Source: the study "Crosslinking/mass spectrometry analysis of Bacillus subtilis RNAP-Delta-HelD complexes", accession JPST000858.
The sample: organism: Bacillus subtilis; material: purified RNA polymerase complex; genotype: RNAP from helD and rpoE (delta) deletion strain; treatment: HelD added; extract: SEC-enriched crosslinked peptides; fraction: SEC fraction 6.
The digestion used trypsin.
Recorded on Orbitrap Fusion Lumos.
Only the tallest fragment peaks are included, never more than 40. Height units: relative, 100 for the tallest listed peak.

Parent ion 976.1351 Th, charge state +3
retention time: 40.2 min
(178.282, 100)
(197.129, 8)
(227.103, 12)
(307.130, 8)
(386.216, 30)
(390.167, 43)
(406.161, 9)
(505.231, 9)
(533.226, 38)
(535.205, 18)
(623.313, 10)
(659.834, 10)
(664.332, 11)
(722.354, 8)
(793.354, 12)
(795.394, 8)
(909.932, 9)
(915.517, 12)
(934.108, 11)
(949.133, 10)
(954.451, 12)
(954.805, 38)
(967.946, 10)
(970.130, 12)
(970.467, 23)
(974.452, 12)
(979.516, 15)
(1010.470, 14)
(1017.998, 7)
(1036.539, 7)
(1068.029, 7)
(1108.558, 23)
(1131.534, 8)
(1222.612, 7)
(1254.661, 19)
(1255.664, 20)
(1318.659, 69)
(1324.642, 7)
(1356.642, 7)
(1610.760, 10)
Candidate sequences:
#1 KSFWEDVKVNFDDAHEAIETM[Oxidation]ASIK (fairly confident)
Mods: oxidation on M21 | Molecular formula: C130H196N32O43S | Calculated mass: 2925.3855 Da | Precursor error: -0.7 ppm | Explained intensity: 27% | Order not fixed by the main ion series: K1-D6, K8-D13, A17-I18, E19-K25
Assignments: 623.313 = y11^2+, 793.354 = b6, 795.394 = y7, 909.932 = b15^2+, 915.517 = y9-64, 954.805 = parent-64^3+, 970.130 = parent-18^3+, 970.467 = parent-17^3+, 974.452 = b16^2+, 979.516 = y9, 1017.998 = y18^2+, 1108.558 = y10, 1610.760 = b13